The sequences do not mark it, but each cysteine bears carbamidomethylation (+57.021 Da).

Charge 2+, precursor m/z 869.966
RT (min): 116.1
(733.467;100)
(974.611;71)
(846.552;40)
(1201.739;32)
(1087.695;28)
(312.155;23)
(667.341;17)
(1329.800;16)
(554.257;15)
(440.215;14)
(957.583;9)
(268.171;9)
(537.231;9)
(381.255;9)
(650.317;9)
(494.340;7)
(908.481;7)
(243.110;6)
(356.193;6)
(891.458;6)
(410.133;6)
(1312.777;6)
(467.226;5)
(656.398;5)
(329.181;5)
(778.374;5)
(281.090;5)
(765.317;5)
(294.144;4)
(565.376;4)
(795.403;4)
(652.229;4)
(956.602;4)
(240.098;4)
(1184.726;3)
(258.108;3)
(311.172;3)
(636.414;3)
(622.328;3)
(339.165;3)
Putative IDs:
  S[Phospho]LEQNIQLPAALLSR[Label:13C(6)] [0.99]
Calculated monoisotopic mass: 1737.9122 Da
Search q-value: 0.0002
From protein: DNA replication licensing factor MCM7 (MCM7, P33993)
Location: 500-514
Measured neutral mass: 1737.917 Da
Order taken from the database: S1-L2, S14-R15
What each peak is: 240.098 EQ-H2O internal, 243.110 QN internal, 258.108 EQ internal, 268.171 y2+, 281.090 b2+, 312.155 b3-H3PO4+, 356.193 QNI internal, 381.255 y3+, 410.133 b3+, 440.215 b4-H3PO4+, 494.340 y4+, 554.257 b5-H3PO4+, 565.376 y5+, 636.414 y6+, 652.229 b5+, 656.398 y12-H2O++, 667.341 b6-H3PO4+, 733.467 y7+, 765.317 b6+, 795.403 b7-H3PO4+, 846.552 y8+, 908.481 b8-H3PO4+, 956.602 y9-H2O+, 957.583 y9-NH3+, 974.611 y9+, 1087.695 y10+, 1201.739 y11+, 1312.777 y12-NH3+, 1329.800 y12+

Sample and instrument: Sample source (organism): Homo sapiens. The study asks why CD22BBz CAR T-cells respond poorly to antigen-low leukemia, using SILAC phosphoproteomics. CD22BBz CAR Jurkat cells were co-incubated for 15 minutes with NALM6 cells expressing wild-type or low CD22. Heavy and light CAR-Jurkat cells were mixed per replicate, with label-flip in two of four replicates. Sample conditions: strain: Jurkat (CD22BBz CAR clone) co-incubated with NALM6; material: cells; time: 15 min co-incubation; extract: phosphopeptides (TiO2 and Fe-NTA enrichment); fraction: high pH fraction 6. The enzyme used for digestion was trypsin. Instrument used: Q Exactive HF-X. Fragmentation used: HCD.